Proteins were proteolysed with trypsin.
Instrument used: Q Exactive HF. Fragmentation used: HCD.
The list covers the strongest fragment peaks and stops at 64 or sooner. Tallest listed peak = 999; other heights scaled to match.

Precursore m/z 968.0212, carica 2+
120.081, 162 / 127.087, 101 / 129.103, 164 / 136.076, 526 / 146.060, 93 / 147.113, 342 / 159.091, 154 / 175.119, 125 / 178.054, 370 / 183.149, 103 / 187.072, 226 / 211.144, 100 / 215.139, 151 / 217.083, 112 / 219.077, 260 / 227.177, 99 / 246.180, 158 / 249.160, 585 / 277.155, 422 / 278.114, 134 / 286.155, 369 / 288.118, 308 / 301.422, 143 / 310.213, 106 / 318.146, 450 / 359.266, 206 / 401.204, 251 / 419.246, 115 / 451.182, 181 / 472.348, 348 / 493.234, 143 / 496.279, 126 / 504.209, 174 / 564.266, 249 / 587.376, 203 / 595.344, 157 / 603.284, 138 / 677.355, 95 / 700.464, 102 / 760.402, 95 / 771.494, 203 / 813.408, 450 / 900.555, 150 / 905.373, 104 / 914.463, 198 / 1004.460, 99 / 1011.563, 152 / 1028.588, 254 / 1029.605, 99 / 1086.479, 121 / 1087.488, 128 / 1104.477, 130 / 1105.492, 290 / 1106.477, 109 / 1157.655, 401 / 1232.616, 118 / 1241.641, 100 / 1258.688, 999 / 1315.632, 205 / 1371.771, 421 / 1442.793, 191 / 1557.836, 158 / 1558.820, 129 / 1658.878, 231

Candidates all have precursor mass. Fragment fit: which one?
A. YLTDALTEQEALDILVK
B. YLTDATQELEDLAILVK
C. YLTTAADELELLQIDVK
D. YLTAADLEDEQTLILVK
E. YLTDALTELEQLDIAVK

A; YLTDALTEQEALDILVK. b and y ions matched in the spectrum: 19 for A, 13 for B, 5 for C, 7 for D and 13 for E.

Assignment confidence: 99%
Peak assignments:
129.10  y1-H2O
136.08  immonium Y
147.11  y1
187.07  internal-DA
215.14  internal-LT
217.08  internal-TD
227.18  internal-IL
246.18  y2
249.16  a2
277.16  b2
288.12  internal-TDA
359.27  y3
401.20  internal-LTDA
472.35  y4
493.23  b4
564.27  b5
587.38  y5
677.36  b6
700.46  y6
760.40  b7-H2O
771.49  y7
900.56  y8
1011.56  y9-NH3
1028.59  y9
1157.66  y10
1241.64  y11-NH3
1258.69  y11
1371.77  y12
1442.79  y13
1557.84  y14
1658.88  y15